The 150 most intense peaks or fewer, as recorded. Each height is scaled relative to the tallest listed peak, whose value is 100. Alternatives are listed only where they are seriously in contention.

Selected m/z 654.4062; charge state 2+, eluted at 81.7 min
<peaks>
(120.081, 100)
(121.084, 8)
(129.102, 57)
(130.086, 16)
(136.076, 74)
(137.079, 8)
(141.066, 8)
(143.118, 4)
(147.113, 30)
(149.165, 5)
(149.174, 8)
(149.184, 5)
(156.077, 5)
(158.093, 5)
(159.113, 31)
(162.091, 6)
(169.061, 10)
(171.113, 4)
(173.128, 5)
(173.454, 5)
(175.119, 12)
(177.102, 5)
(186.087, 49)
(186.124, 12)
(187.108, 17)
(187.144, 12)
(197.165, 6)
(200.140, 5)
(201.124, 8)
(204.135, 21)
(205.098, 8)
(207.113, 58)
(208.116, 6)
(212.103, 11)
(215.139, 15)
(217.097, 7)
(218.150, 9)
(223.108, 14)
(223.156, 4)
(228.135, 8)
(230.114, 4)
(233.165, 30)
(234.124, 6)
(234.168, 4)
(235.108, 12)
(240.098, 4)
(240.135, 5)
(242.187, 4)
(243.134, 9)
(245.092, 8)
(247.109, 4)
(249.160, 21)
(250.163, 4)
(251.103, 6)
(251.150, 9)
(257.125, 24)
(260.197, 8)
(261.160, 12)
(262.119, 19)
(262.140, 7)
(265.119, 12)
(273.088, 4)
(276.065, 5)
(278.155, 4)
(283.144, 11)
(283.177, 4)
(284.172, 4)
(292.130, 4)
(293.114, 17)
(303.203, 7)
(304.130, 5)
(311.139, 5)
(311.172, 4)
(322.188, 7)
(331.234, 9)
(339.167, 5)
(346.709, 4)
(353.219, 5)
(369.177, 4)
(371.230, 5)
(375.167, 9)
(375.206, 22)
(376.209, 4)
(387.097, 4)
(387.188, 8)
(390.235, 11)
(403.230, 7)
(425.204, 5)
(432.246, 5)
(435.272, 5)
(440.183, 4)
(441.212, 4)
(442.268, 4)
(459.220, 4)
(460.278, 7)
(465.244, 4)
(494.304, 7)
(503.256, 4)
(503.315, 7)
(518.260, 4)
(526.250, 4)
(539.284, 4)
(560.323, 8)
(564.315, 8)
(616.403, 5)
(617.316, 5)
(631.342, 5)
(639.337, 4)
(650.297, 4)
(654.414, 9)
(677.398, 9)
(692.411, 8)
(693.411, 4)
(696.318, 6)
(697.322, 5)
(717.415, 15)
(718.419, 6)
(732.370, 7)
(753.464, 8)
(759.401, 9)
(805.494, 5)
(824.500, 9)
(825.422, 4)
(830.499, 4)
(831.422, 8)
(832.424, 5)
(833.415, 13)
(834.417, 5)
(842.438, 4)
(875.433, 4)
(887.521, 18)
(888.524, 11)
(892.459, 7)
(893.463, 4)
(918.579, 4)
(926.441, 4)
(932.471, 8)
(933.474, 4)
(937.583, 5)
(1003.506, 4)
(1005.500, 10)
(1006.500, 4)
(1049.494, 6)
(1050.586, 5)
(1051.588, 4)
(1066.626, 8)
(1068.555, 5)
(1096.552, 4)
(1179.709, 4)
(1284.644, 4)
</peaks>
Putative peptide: KLEIAHLLSVGK
Confidence: highly likely
Mods: none | Theoretical neutral mass: 1306.7973 Da | Error: +0.4 ppm | Share of listed intensity explained: 18% | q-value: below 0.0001 | Protein match: 4-hydroxybutyrate coenzyme A transferase (cat, D5RAM8) | Protein positions: 53-64 | Species: Fusobacterium nucleatum | Residues whose order the peaks leave open: none
Peak annotations:
ion	m/z
y1	147.113
y2	204.135
y3	303.203
y4	390.235
y5	503.315
y6	616.403
y7	753.464
y8	824.500
y9	937.583
y10	1066.626
y11	1179.709
b2	242.187
b3	371.230
b6	692.411
b6^2	346.709
b7	805.494
b8	918.579
y1-18	129.102
y1-17	130.086
y2-18	186.124
y2-17	187.108
b3-18	353.219
b9-18^2	494.304
b6 13C	693.411

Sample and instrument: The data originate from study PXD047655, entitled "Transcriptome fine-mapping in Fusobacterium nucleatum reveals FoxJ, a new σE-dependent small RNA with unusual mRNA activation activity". Sample organism: Fusobacterium nucleatum subsp. nucleatum ATCC 23726. Gel band excision with in-gel trypsin digestion, or reduction/alkylation, acetone precipitation, Lys-C/trypsin digestion of total protein; nanoLC-MS/MS on Orbitrap Fusion ETD with EASY-nLC 1000; MaxQuant label-free quantification. Conditions of this sample: strain: ATCC 23726; material: cells; genome: NZ_CP028109.1. Digestion of the proteins employed trypsin. The mass spectrometer used was Orbitrap Fusion, with HCD as the fragmentation method.